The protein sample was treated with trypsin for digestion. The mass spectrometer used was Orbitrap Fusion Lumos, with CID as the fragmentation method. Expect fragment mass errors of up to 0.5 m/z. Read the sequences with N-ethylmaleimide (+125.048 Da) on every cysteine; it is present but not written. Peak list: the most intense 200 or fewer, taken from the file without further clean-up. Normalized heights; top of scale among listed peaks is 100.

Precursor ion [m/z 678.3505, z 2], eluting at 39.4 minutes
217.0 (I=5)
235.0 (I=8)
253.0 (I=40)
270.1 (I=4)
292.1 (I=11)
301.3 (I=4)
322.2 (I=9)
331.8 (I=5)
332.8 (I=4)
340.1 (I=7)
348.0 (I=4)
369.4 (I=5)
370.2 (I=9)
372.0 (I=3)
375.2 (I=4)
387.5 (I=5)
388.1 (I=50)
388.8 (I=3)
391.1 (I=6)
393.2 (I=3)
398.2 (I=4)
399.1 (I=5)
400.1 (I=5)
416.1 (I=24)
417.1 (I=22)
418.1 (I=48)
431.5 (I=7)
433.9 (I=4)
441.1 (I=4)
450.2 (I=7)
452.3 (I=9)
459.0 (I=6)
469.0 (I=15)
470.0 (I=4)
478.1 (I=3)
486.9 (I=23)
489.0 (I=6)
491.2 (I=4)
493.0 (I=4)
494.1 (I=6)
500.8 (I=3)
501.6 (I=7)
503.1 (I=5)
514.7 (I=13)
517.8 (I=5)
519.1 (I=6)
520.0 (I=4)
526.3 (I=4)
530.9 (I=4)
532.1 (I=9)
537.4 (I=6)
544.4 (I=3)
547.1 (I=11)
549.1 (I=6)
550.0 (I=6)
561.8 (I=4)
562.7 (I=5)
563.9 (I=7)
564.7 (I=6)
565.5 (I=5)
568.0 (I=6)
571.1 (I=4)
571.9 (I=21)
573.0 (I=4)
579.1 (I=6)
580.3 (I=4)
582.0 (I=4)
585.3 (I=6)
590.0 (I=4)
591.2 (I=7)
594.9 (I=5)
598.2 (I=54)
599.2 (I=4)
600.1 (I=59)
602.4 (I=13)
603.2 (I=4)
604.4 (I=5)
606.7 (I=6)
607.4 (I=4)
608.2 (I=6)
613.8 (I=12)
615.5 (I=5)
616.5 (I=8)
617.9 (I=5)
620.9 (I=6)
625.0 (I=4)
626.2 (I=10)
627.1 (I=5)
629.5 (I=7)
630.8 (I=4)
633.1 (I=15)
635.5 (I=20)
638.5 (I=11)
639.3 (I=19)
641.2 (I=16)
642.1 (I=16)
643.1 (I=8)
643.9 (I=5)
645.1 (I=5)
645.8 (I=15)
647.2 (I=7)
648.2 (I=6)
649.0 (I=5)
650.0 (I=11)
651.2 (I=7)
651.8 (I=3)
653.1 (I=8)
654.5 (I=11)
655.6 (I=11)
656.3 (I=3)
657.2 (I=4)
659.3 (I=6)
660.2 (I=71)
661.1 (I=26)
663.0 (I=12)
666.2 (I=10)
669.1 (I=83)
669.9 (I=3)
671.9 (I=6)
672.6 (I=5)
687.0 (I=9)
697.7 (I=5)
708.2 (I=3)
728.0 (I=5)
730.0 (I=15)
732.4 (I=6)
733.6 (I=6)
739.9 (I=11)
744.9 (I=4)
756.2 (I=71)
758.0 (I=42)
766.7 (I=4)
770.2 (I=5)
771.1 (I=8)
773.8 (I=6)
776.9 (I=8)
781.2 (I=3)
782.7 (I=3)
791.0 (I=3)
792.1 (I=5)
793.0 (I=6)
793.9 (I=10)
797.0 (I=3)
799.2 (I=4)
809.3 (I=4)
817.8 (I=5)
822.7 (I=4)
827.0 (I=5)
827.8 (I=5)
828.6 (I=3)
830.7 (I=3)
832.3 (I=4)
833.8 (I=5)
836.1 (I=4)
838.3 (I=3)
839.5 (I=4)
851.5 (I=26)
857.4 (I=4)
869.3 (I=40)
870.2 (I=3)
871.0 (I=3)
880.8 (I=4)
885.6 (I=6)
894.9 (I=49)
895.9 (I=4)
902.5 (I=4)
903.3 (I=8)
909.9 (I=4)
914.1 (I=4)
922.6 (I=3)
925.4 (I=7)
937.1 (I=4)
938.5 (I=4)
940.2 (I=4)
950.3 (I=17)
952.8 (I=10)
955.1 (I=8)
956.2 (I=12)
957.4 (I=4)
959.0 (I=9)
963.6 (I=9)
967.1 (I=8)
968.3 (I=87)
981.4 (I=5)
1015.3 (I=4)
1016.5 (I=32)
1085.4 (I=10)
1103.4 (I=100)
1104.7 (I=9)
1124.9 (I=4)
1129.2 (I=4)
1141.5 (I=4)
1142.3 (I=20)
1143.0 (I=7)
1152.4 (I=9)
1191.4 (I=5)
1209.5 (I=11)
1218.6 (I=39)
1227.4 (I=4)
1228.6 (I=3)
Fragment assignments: 388.1: y4; 598.2: y6; 756.2: y8; 869.3: y9; 1016.5: y10; 1103.4: y11; 1218.6: y12; 253.0: b2; 486.9: b4; 600.1: b5; 687.0: b6; 758.0: b7; 968.3: b9; 1152.4: b11; 1209.5: b12; 1085.4: y11-H2O; 235.0: b2-H2O; 469.0: b4-H2O; 950.3: b9-H2O; 470.0: b4-H2O 13C; 599.2: y6 13C; 870.2: y9 13C
Proposed sequence: HDSFISAPLPSGK (confident)
Modified residues: none | Chemical formula: C61H94N16O19 | Explained intensity: 34% | Cleavages seen: 10 of 12 | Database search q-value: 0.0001 | Neutral mass: 1354.686 Da | Order taken from the database: P8-L9, P10-S11